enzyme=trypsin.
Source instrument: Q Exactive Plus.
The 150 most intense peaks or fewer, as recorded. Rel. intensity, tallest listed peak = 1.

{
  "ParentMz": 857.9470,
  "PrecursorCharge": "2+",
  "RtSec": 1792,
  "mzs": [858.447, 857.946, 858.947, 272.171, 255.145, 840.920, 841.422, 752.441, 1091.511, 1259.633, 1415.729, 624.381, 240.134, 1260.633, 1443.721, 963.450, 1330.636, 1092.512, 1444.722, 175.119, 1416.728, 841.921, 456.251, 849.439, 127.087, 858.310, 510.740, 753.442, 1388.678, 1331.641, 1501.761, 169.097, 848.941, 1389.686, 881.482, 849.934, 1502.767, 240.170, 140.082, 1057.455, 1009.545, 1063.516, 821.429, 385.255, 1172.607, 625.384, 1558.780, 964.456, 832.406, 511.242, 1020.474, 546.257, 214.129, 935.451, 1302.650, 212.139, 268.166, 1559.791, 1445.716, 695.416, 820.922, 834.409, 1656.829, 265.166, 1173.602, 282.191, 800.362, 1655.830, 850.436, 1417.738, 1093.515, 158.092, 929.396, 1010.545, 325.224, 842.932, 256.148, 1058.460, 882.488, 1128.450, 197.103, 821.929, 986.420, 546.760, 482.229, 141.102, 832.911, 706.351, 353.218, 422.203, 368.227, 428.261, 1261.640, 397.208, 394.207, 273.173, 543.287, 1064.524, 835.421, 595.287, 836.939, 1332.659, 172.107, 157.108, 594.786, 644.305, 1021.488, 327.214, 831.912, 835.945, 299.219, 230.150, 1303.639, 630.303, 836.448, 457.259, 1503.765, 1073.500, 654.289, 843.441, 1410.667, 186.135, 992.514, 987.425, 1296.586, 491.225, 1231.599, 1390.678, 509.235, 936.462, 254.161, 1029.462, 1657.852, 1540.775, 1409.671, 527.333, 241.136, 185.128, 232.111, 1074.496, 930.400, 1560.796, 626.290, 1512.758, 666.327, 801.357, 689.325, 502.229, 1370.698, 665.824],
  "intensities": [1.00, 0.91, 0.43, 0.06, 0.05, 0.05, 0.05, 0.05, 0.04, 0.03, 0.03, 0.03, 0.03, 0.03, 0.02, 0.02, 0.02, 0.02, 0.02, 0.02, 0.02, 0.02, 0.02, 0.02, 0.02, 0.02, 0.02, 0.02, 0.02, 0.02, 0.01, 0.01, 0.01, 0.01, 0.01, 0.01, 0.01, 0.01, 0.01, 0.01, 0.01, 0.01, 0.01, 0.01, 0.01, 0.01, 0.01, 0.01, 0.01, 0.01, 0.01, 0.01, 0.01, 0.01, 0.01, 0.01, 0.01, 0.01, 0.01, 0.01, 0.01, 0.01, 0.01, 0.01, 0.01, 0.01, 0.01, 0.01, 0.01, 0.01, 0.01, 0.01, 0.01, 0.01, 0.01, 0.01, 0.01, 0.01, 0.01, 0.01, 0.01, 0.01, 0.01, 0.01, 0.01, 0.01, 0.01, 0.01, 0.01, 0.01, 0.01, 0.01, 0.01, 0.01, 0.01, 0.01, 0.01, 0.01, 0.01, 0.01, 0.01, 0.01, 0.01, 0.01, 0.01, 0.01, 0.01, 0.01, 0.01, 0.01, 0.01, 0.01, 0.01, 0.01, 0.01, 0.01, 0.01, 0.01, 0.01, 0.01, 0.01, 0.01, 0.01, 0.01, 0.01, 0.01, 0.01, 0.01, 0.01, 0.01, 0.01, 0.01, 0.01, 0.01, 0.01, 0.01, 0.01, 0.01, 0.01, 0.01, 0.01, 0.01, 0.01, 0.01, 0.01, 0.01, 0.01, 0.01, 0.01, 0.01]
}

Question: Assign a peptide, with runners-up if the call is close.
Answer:
  [Carbamidomethyl]-RIESYQEGAPAAIPR (probable)

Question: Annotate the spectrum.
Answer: 141.102 int AP-CO | 157.108 y1-H2O+ | 158.092 y1-NH3+ | 169.097 int AP | 175.119 y1+ | 185.128 int AI | 186.135 a1+ | 214.129 b1+ | 240.134 int APA | 241.136 int APA 13C | 254.161 y2-H2O+ | 255.145 y2-NH3+ | 256.148 y2-NH3+ 13C | 272.171 y2+ | 273.173 y2+ 13C | 299.219 a2+ | 327.214 b2+ | 353.218 int PAAI | 368.227 y3-NH3+ | 385.255 y3+ | 428.261 a3+ | 456.251 b3+ | 482.229 b7++ | 502.229 b8-NH3++ | 510.740 b8++ | 511.242 b8++ 13C | 527.333 y5+ | 543.287 b4+ | 546.257 b9++ | 546.760 b9++ 13C | 594.786 b10++ | 595.287 b10++ 13C | 624.381 y6+ | 625.384 y6+ 13C | 630.303 b11++ | 665.824 b12++ | 666.327 b12++ 13C | 689.325 b5-NH3+ | 695.416 y7+ | 706.351 b5+ | 752.441 y8+ | 753.442 y8+ 13C | 834.409 b6+ | 848.941 precursor-H2O++ | 849.439 precursor-NH3++ | 849.934 precursor-NH3++ 13C | 850.436 precursor-NH3++ 13C2 | 857.946 precursor++ | 858.447 precursor++ 13C | 858.947 precursor++ 13C2 | 881.482 y9+ | 882.488 y9+ 13C | 935.451 a7+ | 936.462 a7+ 13C | 963.450 b7+ | 964.456 b7+ 13C | 992.514 y10-NH3+ | 1009.545 y10+ | 1010.545 y10+ 13C | 1020.474 b8+ | 1063.516 a9+ | 1064.524 a9+ 13C | 1073.500 b9-H2O+ | 1074.496 b9-H2O+ 13C | 1091.511 b9+ | 1092.512 b9+ 13C | 1093.515 b9+ 13C2 | 1172.607 y11+ | 1173.602 y11+ 13C | 1259.633 y12+ | 1260.633 y12+ 13C | 1261.640 y12+ 13C2 | 1302.650 a12+ | 1330.636 b12+ | 1331.641 b12+ 13C | 1388.678 y13+ | 1389.686 y13+ 13C | 1390.678 y13+ 13C2 | 1415.729 a13+ | 1416.728 a13+ 13C | 1417.738 a13+ 13C2 | 1443.721 b13+ | 1444.722 b13+ 13C | 1445.716 b13+ 13C2 | 1501.761 y14+ | 1502.767 y14+ 13C | 1503.765 y14+ 13C2 | 1540.775 b14+

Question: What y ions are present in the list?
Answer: y1, y2, y3, y5, y6, y7, y8, y9, y10, y11, y12, y13 and y14.